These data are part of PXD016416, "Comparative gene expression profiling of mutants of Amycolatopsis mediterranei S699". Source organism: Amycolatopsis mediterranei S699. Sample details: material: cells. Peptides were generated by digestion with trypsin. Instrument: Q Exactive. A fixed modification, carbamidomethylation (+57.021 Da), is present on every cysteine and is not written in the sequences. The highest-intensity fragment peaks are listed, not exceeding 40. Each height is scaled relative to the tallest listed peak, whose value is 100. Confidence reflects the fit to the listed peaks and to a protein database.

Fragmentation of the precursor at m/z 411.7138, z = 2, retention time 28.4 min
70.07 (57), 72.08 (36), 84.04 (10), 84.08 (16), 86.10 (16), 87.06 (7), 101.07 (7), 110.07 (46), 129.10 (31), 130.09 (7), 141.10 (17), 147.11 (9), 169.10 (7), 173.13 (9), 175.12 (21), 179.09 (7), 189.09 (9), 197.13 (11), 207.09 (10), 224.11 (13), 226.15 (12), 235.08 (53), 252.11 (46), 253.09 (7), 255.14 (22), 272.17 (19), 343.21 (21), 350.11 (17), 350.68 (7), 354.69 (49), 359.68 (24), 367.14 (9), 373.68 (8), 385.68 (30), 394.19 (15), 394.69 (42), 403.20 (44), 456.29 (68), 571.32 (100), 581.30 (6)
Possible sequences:
* NHDLAPR: confident, 99%
PTMs: none; Molecular formula: C34H55N13O11; Calculated monoisotopic mass: 821.4144 Da; Precursor error: -1.6 ppm; Bond coverage: 6 of 6; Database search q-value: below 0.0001; Species: Amycolatopsis mediterranei; Residues the ladder does not order: none
Fragment assignments: 70.07: imm(P), 86.10: imm(L/I), 87.06: a(1), 110.07: imm(H), 141.10: int AP-CO, 169.10: int AP, 175.12: y(1), 224.11: a(2), 235.08: b(2)-NH3, 252.11: b(2), 253.09: int HD, 255.14: y(2)-NH3, 272.17: y(2), 343.21: y(3), 350.11: b(3)-NH3, 354.69: y(6)^2+, 367.14: b(3), 403.20: precursor-NH3^2+, 456.29: y(4), 571.32: y(5)